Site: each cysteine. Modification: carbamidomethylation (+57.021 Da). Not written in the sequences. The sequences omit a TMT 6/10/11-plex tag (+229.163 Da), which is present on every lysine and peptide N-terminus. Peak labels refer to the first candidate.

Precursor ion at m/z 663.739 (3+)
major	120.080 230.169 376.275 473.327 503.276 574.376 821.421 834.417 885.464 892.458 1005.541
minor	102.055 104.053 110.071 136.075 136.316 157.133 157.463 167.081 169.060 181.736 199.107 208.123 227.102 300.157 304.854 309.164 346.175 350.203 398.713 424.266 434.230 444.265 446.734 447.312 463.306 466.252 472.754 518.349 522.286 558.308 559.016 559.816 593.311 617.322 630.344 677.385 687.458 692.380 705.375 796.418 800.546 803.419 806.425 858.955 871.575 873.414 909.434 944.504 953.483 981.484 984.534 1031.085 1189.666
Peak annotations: 376.275 y1, 473.327 y2, 574.376 y3, 687.458 y4, 800.546 y5, 871.575 y6, 692.380 b4, 821.421 b5, 892.458 b6, 1005.541 b7, 1189.666 b9, 803.419 b5-H2O, 199.107 internal TP, 102.055 imm. E, 120.080 imm. F, 230.169 whole tag
Best candidate: TVFDEAIIAILTPK
Confidence in the match: secure
PTMs: only the fixed ones | Theoretical neutral mass: 1988.1964 Da | Share of listed intensity explained: 47% | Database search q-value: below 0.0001 | Organism: Felis catus | Neutral mass: 1988.195 Da | Order taken from the database: T1-D4

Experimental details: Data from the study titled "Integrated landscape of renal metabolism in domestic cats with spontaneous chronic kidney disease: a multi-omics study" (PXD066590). The sample was prepared from Felis catus. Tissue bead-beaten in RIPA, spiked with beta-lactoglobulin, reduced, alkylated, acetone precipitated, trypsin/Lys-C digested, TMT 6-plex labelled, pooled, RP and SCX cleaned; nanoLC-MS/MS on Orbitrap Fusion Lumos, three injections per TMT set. The sample: material: kidney cortex. The digesting enzyme was trypsin. The instrument used was Orbitrap Fusion Lumos.